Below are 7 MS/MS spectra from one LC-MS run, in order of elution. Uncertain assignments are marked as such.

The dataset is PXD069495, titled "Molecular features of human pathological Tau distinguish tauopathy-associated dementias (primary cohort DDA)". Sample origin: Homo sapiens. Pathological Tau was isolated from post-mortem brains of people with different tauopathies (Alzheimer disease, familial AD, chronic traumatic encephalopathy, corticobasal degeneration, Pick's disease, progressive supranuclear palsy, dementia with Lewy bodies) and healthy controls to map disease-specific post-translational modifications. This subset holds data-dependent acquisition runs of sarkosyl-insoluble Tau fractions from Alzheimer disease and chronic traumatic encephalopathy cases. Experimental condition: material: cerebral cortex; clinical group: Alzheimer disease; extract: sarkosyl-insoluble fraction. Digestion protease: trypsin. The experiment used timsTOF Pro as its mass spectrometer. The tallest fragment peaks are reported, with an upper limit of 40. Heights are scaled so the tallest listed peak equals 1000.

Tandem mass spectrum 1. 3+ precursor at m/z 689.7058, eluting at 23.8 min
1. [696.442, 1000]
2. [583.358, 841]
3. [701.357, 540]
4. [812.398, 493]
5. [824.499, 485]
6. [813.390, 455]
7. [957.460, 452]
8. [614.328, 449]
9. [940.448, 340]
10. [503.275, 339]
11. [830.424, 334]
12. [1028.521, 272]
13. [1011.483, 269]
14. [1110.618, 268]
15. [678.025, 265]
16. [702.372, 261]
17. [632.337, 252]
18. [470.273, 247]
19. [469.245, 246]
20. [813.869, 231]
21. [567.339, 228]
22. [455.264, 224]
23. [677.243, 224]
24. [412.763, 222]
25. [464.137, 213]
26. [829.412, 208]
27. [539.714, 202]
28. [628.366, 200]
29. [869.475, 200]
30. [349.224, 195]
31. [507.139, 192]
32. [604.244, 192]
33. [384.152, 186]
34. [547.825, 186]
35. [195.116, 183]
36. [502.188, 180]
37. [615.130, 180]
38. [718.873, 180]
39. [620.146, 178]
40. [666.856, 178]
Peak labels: [(469.245, "y4-17"), (470.273, "b5"), (583.358, "b6"), (614.328, "y6"), (696.442, "b7"), (701.357, "y7"), (718.873, "b14-17^2+"), (812.398, "y8-17"), (824.499, "b8"), (829.412, "y8"), (940.448, "y9-17"), (957.460, "y9"), (1011.483, "y10-17"), (1028.521, "y10"), (1110.618, "b11")]
Best hit: KAAAQLLQSQAQQSGAQQT[Dehydrated]K (35%)

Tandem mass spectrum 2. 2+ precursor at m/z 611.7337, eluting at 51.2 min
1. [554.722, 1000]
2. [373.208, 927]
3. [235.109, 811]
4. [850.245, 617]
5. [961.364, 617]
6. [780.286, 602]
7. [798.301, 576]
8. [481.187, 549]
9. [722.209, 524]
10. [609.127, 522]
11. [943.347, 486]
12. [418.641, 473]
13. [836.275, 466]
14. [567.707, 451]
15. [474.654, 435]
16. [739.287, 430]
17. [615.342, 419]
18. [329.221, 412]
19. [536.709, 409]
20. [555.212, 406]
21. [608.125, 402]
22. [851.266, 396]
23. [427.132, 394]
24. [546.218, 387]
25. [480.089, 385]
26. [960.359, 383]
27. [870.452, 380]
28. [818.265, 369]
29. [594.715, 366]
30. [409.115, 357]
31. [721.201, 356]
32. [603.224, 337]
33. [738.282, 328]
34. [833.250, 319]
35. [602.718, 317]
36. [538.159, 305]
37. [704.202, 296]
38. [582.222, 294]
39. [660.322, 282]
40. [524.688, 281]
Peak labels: [(235.109, "a2"), (373.208, "y3"), (602.718, "parent-18^2+"), (603.224, "parent-17^2+"), (608.125, "b4"), (615.342, "y5"), (721.201, "b5"), (850.245, "b6"), (960.359, "y7")]
Best hit: DFYELEPEK plus an iron(III) ion in place of three protons (+52.911 Da), site not determined (90%)
Source protein: Glycogen phosphorylase, brain form (PYGB, P11216)

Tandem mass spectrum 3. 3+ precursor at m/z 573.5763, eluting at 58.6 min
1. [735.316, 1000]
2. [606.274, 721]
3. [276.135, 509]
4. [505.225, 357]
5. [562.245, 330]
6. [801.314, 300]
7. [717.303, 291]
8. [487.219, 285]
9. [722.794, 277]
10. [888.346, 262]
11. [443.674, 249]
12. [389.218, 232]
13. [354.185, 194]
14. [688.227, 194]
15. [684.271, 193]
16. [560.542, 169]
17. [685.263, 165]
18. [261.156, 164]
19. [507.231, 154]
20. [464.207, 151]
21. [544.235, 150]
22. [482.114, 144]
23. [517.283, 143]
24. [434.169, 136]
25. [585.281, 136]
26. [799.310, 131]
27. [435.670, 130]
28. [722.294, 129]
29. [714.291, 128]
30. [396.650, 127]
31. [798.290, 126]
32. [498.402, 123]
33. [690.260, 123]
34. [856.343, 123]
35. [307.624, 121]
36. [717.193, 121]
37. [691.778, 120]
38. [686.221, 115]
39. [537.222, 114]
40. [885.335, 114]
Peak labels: [(261.156, "y2"), (276.135, "b2"), (389.218, "b3"), (487.219, "y4-18"), (505.225, "y4"), (517.283, "b4"), (606.274, "y5"), (717.303, "y6-18"), (722.294, "y12^2+"), (735.316, "y6"), (885.335, "b7")]
Best hit: FQIQDISVETEDNK + an iron(III) ion in place of three protons (+52.911 Da) (site open) (90%)

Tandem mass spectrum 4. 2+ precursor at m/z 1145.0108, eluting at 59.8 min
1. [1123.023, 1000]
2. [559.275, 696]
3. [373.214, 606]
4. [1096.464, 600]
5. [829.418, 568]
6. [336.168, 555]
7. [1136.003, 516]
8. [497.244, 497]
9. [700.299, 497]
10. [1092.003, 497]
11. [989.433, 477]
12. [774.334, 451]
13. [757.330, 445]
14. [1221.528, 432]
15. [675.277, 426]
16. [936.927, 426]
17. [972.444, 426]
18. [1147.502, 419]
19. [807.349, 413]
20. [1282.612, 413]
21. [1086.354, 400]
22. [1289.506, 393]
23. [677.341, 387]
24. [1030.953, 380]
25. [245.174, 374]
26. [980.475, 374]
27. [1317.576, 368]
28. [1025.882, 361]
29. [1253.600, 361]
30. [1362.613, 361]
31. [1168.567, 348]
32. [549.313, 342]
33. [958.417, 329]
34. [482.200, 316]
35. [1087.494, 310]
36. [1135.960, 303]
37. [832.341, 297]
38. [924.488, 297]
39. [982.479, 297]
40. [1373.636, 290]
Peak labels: [(677.341, "y6"), (982.479, "y9"), (1030.953, "y19^2+"), (1087.494, "y20^2+"), (1136.003, "parent-18^2+"), (1253.600, "y12-64")]
Best hit: DLNS[Formyl]QADSLM[Oxidation]TSSAFDTSQVK (20%); or DLNSQADS[Formyl]LM[Oxidation]TSSAFDTSQVK (15%)

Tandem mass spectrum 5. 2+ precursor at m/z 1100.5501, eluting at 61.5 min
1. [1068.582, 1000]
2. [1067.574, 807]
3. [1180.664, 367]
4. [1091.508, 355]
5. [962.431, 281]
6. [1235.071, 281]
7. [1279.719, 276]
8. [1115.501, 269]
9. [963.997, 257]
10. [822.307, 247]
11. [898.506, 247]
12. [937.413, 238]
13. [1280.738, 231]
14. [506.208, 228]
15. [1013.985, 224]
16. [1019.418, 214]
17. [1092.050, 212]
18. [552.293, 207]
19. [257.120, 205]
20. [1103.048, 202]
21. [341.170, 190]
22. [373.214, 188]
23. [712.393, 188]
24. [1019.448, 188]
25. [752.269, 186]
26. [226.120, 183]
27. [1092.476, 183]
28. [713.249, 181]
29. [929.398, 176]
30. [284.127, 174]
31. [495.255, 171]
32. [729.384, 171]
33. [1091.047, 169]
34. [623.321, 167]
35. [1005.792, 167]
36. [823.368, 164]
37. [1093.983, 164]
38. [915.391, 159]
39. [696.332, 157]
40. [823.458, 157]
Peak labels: none made
Best hit: no reliable match

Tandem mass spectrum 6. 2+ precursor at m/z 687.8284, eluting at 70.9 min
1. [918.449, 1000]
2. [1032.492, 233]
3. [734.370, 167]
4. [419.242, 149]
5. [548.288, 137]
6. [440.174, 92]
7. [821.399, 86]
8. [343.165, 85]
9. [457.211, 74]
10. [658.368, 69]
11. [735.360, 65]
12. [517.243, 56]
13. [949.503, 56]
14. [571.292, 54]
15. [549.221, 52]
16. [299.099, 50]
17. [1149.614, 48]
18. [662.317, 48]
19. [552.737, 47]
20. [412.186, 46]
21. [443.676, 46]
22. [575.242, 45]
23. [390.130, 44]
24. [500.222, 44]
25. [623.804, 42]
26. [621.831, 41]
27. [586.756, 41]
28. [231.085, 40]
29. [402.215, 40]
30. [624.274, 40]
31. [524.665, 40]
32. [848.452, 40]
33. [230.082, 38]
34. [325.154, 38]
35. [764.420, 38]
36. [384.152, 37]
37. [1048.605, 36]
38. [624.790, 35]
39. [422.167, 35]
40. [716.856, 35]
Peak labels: [(230.082, "b2"), (325.154, "b3-18"), (343.165, "b3"), (402.215, "y3-17"), (419.242, "y3"), (440.174, "b4-17"), (457.211, "b4"), (500.222, "int. PSWE"), (548.288, "y4"), (624.274, "b6-17"), (734.370, "y5"), (821.399, "y6"), (918.449, "y7"), (1032.492, "y8")]
Best hit: NN[Deamidated]LNPSWEPFR (65%); or N[Deamidated]NLNPSWEPFR (30%)
Source protein: Copine-6 (CPNE6, O95741)

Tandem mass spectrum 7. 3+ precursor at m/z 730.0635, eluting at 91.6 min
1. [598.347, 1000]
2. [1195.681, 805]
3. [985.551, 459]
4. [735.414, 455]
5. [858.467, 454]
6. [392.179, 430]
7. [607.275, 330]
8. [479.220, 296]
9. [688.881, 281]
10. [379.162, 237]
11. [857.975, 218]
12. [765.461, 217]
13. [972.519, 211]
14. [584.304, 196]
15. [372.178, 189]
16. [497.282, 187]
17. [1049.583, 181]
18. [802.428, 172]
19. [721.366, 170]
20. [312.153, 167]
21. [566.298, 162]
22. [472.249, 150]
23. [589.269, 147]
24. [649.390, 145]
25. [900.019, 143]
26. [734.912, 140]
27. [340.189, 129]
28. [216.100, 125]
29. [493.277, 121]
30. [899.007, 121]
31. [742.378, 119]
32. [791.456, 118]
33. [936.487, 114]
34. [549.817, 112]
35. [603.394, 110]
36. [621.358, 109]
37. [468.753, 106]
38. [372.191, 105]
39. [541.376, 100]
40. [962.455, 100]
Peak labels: [(216.100, "int. SQ"), (379.162, "int. YSQ"), (392.179, "b3"), (479.220, "b4"), (493.277, "y9^2+"), (541.376, "y5"), (549.817, "y10^2+"), (589.269, "b5-18"), (598.347, "y11^2+"), (607.275, "b5"), (734.912, "y14^2+"), (765.461, "y7"), (791.456, "y15^2+"), (899.007, "y17^2+"), (985.551, "y9"), (1195.681, "y11")]
Best hit: DLYSQISSVPIGYSHPALLK (90%)
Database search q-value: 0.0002
Source protein: 4-aminobutyrate aminotransferase, mitochondrial (ABAT, P80404)
Cleavage: one end was not made by the enzyme